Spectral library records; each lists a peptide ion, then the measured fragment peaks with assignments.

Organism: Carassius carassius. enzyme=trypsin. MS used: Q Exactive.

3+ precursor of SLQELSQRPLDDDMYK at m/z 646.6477
162.48	2	?
173.13	88	a2
191.12	13	?
193.10	3	?
201.12	19	b2
219.11	7	?
226.12	1	?
240.10	5	internal-QE-H2O
241.08	4	?
242.15	1	internal-LQ
244.13	3	?
253.09	2	?
258.11	8	internal-QE
261.16	5	?
276.13	3	?
281.53	1	?
285.13	1	?
285.17	2	internal-QR
292.17	3	y2-H2O
310.18	23	y2
312.15	1	b3-NH3
324.13	2	?
326.17	2	internal-PLD
329.18	6	b3
354.17	2	?
362.69	2	?
371.19	3	internal-LQE
411.21	2	?
418.61	2	?
423.19	2	?
440.21	2	b4-H2O
441.22	21	y3
452.88	1	?
458.22	5	b4
500.24	2	?
517.27	2	?
522.26	2	?
525.28	2	?
556.24	16	y4
576.77	2	y9²⁺
577.28	3	?
614.32	3	?
631.80	2	y10-H2O²⁺
632.29	2	y10-NH3²⁺
649.94	5	?
671.27	16	y5
712.33	2	?
725.36	3	?
732.84	2	?
741.36	5	?
742.37	6	?
743.38	7	?
750.40	1	?
759.40	3	?
774.36	2	?
786.31	2	?
796.37	10	y13-H2O²⁺
796.88	7	?
810.45	3	?
831.45	3	?
851.40	3	?
859.95	9	?
860.41	14	?
861.88	11	?
862.40	3	?
870.90	3	?
906.47	10	?
927.42	14	?
939.50	6	?
947.49	2	?
996.42	14	y8
997.44	4	?
1040.50	10	?
1043.53	13	?
1044.52	4	?
1054.49	5	?
1058.47	8	?
1059.45	3	?
1067.55	7	?
1142.60	3	?
1165.55	2	?
1169.54	14	?
1171.54	7	?
1182.58	2	?
1193.53	3	?
1279.59	34	?
1297.60	20	?
1300.58	7	?
1367.62	99	y11
1385.71	6	?
1410.63	15	?
1428.63	7	?
1480.71	80	y12
1498.79	4	?
1574.70	3	?
1591.70	3	?
1593.70	3	?
1609.75	100	y13
1719.80	85	y14-H2O
1737.81	82	y14
Conf.: confident, 99%

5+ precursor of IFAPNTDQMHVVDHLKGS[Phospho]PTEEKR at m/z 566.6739
162.54	2	?
167.08	2	?
169.10	2	internal-AP
175.12	5	y1
191.12	2	internal-FA-CO
212.10	4	internal-PN
219.11	2	internal-FA
230.08	3	?
233.16	31	a2
233.19	2	?
246.50	1	?
258.14	1	?
261.16	21	b2
298.14	1	?
303.21	6	y2
313.15	1	internal-PNT
332.20	1	b3
379.05	1	?
380.20	5	y6²⁺
385.27	1	?
396.91	1	?
398.67	2	?
402.25	1	?
443.23	2	y8-H3PO4²⁺
448.19	2	?
450.25	2	?
454.56	1	y11³⁺
462.20	1	?
473.28	2	?
494.21	1	?
500.64	2	?
507.77	2	?
544.32	3	?
546.92	2	?
549.31	2	?
556.25	2	?
561.29	2	y4
572.52	2	?
592.03	2	?
596.54	9	?
596.79	3	?
603.26	1	?
614.06	2	?
618.80	1	?
625.29	13	?
643.30	7	?
650.15	5	?
650.25	2	?
653.00	2	?
677.37	5	?
685.33	2	?
691.33	2	?
700.00	2	?
729.67	3	?
730.36	6	?
738.84	2	y12²⁺
757.34	2	?
758.37	2	?
759.39	11	y6
762.71	3	?
768.37	2	?
795.05	2	?
795.37	2	?
800.73	3	?
805.43	3	?
824.33	3	?
857.46	2	y15-H3PO4²⁺
885.43	5	y8-H3PO4
983.42	2	y8
1013.55	3	?
1033.49	3	?
1285.11	4	?
1361.66	10	y11
1477.78	6	y13-H3PO4
1575.77	12	?
1641.77	5	?
2286.07	24	?
2303.10	21	y20-H3PO4
2400.18	52	y21-H3PO4
2401.12	29	?
2480.13	16	y21-H2O
2498.15	100	y21
2722.60	3	?
2874.80	4	?
Conf.: confident, 99%

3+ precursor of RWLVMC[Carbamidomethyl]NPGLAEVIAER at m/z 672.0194
155.08	5	internal-PG
162.52	13	?
175.12	10	y1
185.93	5	?
267.34	6	?
286.11	7	?
375.20	10	y3
418.74	16	?
420.71	8	?
488.28	12	y4
546.97	10	?
549.25	16	b9-NH3²⁺
555.34	16	b4
587.35	31	y5
650.13	28	?
686.38	11	b5
707.71	10	?
716.39	41	y6
757.07	36	?
787.43	100	y7
900.52	14	y8
932.46	14	a7
957.53	13	y9
960.45	55	b7
976.33	11	?
1114.53	21	b9
1284.16	14	?
1483.38	14	?
Conf.: confident, 99%